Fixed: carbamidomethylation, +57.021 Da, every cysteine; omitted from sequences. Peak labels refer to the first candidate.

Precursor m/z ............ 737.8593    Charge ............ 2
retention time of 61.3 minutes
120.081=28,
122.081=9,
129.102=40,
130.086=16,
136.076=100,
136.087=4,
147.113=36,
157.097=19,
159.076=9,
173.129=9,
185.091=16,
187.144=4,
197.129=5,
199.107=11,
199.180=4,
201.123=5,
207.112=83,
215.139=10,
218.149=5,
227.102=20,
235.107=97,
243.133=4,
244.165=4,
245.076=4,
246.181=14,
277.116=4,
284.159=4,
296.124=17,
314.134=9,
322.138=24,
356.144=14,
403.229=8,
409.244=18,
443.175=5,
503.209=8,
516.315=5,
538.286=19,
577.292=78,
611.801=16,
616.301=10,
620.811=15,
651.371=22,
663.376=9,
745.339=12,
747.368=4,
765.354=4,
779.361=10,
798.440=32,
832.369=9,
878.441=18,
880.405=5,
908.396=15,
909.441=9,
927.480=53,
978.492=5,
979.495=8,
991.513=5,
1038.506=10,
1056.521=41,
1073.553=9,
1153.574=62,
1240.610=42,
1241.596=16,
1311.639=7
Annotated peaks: 147.113 is y1, 246.181 is y2, 409.244 is y3, 538.286 is y4, 651.371 is y5, 798.440 is y6, 927.480 is y7, 1056.521 is y8, 1153.574 is y9, 577.292 is y9^2, 1240.610 is y10, 620.811 is y10^2, 1311.639 is y11, 235.107 is b2, 322.138 is b3, 129.102 is y1-H2O, 130.086 is y1-NH3, 1038.506 is y8-H2O, 611.801 is y10-H2O^2, 207.112 is a2, 157.097 is SP-CO internal, 159.076 is AS internal, 185.091 is SP internal, 199.107 is PE-CO internal, 215.139 is LE-CO internal, 227.102 is PE internal, 243.133 is LE internal, 277.116 is EF internal, 296.124 is SPE-H2O internal, 314.134 is SPE internal, 356.144 is PEE internal, 443.175 is SPEE internal, 503.209 is PEEF internal, 745.339 is PEEFLE internal, 120.081 is imm. F, 136.076 is imm. Y
Possible sequences:
* YASPEEFLEYVK - confident, 99%
Formula: C70H99N13O22
Precursor error: +0.9 ppm
Intensity explained: 83%

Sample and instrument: The protease used was trypsin. For these spectra the fragmentation method was HCD.